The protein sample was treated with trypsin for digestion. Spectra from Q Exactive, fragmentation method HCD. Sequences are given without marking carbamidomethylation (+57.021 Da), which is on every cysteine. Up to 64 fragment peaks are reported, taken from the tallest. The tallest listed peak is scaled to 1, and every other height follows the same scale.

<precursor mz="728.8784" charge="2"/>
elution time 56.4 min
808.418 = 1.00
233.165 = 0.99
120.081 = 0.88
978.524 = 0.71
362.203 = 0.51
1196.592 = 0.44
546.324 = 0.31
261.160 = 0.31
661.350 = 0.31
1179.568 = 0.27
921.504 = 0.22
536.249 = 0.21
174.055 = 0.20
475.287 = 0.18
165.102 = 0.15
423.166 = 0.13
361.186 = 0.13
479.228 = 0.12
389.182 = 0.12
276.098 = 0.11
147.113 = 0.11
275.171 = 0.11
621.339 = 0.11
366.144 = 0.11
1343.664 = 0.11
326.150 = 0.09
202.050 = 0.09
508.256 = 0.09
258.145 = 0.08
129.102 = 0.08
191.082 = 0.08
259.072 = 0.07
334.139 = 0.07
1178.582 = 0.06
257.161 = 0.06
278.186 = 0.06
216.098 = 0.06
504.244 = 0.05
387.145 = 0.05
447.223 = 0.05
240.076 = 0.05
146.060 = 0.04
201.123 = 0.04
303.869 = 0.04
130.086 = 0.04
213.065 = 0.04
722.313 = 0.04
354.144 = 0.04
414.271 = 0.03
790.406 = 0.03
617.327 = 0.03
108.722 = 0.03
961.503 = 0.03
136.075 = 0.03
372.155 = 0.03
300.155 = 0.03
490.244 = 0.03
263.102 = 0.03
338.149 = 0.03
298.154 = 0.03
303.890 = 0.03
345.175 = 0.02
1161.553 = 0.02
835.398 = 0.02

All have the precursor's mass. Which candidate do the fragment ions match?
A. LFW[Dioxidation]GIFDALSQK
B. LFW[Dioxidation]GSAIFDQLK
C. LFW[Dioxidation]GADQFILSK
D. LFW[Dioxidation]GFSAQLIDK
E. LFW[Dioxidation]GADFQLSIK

Best fit: A
Matching the b and y ions to the spectrum gives 14 for A, 8 for B, 9 for C, 8 for D and 9 for E.

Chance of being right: 90%
Matched peaks:
120.081,F immonium
129.102,y(1)-H2O+
130.086,y(1)-NH3+
147.113,y(1)+
201.123,internal-LS
216.098,internal-SQ
233.165,a(2)+
257.161,y(2)-H2O+
258.145,y(2)-NH3+
261.160,b(2)+
263.102,internal-FD
275.171,y(2)+
276.098,internal-W[Dioxidation]G
300.155,internal-DAL
334.139,internal-FDA
338.149,internal-FW[Dioxidation]-CO
345.175,y(3)-NH3+
362.203,y(3)+
366.144,internal-FW[Dioxidation]
389.182,internal-W[Dioxidation]GI
423.166,internal-FW[Dioxidation]G
447.223,internal-IFDA
475.287,y(4)+
479.228,b(3)+
508.256,a(4)+
536.249,b(4)+
546.324,y(5)+
661.350,y(6)+
790.406,y(7)-H2O+
808.418,y(7)+
921.504,y(8)+
961.503,y(9)-NH3+
978.524,y(9)+
1178.582,y(10)-H2O+
1179.568,y(10)-NH3+
1196.592,y(10)+
1343.664,y(11)+